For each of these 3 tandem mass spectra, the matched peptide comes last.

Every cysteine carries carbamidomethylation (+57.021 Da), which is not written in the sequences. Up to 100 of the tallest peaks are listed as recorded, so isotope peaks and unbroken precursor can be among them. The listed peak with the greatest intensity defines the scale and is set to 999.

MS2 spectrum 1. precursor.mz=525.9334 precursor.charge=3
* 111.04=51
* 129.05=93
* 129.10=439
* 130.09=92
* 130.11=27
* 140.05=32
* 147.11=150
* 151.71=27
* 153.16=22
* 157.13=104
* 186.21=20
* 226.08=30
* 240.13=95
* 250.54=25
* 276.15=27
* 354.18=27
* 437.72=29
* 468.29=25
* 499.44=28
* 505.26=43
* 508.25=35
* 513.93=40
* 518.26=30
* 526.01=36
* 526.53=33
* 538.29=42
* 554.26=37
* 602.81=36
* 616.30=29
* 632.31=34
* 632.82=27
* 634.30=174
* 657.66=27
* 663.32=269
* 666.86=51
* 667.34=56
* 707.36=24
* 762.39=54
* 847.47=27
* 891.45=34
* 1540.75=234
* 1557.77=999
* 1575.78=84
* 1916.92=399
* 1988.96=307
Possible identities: {"ENKEAIEKETQEK": "99%"}
Cleavages seen: 9 of 12
Peak identities: y1-H2O+ at 129.10 | y1-NH3+ at 130.09 | y1-H2O+ iso1 at 130.11 | y1+ at 147.11 | b2-H2O+ at 226.08 | y2+ at 276.15 | b3-H2O+ at 354.18 | y7-NH3++ at 437.72 | y4+ at 505.26 | y9++ at 538.29 | b5-H2O+ at 554.26 | y10++ at 602.81 | y5-H2O+ at 616.30 | y5+ at 634.30 | y11++ at 666.86 | b6-H2O+ at 667.34 | y6+ at 762.39 | y7+ at 891.45 | precursor+ at 1575.78

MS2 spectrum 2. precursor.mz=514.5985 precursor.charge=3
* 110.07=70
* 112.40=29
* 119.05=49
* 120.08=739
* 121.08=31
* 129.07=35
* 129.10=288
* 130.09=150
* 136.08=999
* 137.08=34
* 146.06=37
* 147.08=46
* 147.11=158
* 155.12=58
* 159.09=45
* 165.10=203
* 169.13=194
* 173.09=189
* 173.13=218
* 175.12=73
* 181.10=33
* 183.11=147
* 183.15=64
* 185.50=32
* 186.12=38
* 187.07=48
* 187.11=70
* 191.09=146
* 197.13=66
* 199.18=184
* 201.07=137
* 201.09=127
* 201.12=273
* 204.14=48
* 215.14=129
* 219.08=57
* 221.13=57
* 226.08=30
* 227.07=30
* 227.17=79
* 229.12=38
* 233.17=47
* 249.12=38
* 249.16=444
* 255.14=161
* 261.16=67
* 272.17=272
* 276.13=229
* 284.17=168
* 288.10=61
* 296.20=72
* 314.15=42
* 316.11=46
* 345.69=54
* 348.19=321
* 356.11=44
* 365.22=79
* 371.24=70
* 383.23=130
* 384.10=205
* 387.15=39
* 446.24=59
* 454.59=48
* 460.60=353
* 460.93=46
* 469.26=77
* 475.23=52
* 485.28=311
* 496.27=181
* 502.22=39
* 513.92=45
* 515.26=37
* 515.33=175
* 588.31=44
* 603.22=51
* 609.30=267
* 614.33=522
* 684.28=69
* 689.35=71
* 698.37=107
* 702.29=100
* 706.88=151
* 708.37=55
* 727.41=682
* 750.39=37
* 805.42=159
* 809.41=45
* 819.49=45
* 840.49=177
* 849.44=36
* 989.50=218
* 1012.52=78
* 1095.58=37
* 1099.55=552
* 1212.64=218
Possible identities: {"AEDATDVILENVPR": "99%"}
Cleavages seen: 11 of 13
Peak identities: a2+ at 173.09 | y1+ at 175.12 | y3++ at 186.12 | b2+ at 201.09 | y2-NH3+ at 255.14 | y2+ at 272.17 | b3+ at 316.11 | y3+ at 371.24 | b4+ at 387.15 | y4+ at 485.28 | b6+ at 603.22 | y5+ at 614.33 | b7-H2O+ at 684.28 | b7+ at 702.29 | y6+ at 727.41 | y7+ at 840.49

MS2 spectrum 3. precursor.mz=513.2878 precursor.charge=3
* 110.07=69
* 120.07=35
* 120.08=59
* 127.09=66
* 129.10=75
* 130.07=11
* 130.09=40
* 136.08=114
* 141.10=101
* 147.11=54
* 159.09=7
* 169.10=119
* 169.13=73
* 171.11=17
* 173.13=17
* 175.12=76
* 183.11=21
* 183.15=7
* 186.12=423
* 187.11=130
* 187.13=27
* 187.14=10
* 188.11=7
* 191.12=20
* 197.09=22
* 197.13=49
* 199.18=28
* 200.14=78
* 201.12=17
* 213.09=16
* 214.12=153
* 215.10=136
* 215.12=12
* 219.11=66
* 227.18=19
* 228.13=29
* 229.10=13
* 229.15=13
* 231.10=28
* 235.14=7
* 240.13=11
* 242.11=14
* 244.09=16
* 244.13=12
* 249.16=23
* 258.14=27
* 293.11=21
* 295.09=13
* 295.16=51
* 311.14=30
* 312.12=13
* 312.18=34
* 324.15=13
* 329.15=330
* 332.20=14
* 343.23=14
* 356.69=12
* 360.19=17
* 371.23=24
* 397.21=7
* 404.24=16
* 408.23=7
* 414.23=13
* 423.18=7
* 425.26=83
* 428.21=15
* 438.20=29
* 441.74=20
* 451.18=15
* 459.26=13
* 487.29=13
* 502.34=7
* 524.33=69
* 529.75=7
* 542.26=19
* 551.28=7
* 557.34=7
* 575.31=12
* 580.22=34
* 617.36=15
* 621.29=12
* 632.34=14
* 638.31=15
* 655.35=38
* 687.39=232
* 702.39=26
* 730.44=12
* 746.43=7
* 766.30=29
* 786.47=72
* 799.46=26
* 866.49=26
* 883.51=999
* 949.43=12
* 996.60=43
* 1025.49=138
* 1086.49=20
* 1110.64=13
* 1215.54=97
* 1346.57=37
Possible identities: {"NVDVNIPVYVLHR": "99%"}
Cleavages seen: 11 of 12
Peak identities: imm. H at 110.07 | imm. Y at 136.08 | internal PV-CO at 169.13 | y1+ at 175.12 | a2+ at 186.12 | internal VD-CO at 187.11 | a2+ iso1 at 187.13 | internal VD-CO iso1 at 188.11 | b2-NH3+ at 197.09 | internal PV at 197.13 | internal NI-CO at 200.14 | b2+ at 214.12 | internal VD at 215.10 | b2+ iso1 at 215.12 | internal NI at 228.13 | b3-H2O+ at 311.14 | b3-NH3+ at 312.12 | y2+ at 312.18 | b3+ at 329.15 | internal PVY at 360.19 | y3-NH3+ at 408.23 | y3+ at 425.26 | b4+ at 428.21 | internal PVYV at 459.26 | y4+ at 524.33 | b5+ at 542.26 | b6-NH3+ at 638.31 | b6+ at 655.35 | y5+ at 687.39 | y6+ at 786.47 | y7-NH3+ at 866.49 | y7+ at 883.51 | y8+ at 996.60 | y9+ at 1110.64

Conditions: The sample derives from Nematostella vectensis. Eggs dejellied with cysteine; lysis in 8 M urea/ammonium bicarbonate, DTT/iodoacetamide, trypsin digestion, C18 StageTip desalting; nanoUHPLC 180-min gradient on 50 cm PepMap C18, Q Exactive Plus, data-dependent top-15 HCD. The protease used was trypsin. The peak lists were processed by MaxQuant, which moves fragments of known charge to their 1+ m/z.